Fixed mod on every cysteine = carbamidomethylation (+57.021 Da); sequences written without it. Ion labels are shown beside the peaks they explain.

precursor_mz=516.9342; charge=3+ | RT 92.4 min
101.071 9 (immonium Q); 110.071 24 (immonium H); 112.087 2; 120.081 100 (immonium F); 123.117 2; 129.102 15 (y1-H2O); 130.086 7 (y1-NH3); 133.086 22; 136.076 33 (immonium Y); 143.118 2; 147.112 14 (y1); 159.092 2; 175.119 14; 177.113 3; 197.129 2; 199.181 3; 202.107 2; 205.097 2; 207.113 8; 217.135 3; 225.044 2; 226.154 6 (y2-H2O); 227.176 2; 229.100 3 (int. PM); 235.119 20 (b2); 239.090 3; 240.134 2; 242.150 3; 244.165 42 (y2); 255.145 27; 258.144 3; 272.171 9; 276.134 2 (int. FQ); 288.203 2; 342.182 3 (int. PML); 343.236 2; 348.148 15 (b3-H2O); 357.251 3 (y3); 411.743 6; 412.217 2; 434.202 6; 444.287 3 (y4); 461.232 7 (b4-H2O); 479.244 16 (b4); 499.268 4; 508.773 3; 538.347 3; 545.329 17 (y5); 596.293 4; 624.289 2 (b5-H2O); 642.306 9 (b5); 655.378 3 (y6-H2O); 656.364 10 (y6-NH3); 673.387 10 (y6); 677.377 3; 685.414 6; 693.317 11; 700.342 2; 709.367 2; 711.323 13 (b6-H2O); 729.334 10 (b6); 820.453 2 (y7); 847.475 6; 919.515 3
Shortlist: {"HPMLYSFQTSLPK": 0.99}
Elemental formula: C72H109N17O19S
Theoretical neutral mass: 1547.7806 Da
Explained intensity: 68%
Backbone bonds with an ion: 10 of 12
Source protein: Carnitine O-palmitoyltransferase 1, muscle isoform (CPT1B, Q92523)
Residues: 163-175
Protein's organism: Homo sapiens
Precursor neutral mass: 1547.781 Da

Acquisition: Organism: Homo sapiens. Conditions of this sample: material: ejaculated spermatozoa. The protease here was trypsin. Precursors were fragmented using HCD.